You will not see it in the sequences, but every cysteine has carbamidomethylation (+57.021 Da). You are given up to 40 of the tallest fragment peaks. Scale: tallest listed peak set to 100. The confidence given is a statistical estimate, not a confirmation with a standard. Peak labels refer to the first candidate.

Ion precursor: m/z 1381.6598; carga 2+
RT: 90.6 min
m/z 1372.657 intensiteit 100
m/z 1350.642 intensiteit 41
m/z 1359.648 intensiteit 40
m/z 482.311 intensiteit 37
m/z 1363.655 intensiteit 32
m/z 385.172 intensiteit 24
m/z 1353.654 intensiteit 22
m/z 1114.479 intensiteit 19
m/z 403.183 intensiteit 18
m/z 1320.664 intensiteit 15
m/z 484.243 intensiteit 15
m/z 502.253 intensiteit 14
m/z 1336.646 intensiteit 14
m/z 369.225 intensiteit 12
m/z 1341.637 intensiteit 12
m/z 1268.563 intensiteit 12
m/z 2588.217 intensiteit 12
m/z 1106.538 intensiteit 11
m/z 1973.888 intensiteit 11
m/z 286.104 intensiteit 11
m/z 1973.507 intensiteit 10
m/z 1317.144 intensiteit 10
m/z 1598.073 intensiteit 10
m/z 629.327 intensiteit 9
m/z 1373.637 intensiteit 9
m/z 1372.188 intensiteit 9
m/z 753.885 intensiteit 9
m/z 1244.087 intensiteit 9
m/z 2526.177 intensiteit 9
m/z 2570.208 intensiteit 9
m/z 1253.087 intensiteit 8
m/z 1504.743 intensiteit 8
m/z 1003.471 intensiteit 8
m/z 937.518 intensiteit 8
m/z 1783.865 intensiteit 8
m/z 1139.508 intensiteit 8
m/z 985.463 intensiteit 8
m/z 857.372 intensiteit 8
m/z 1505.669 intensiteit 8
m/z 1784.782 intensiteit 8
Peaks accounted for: none made
Proposed sequence: no confident match
Measured neutral mass: 2761.305 Da

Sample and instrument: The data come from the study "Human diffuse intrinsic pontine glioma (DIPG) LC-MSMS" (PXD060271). The biological source of the sample is Homo sapiens. Digestion protease: trypsin. The instrument was Q Exactive HF, and the fragmentation method was HCD.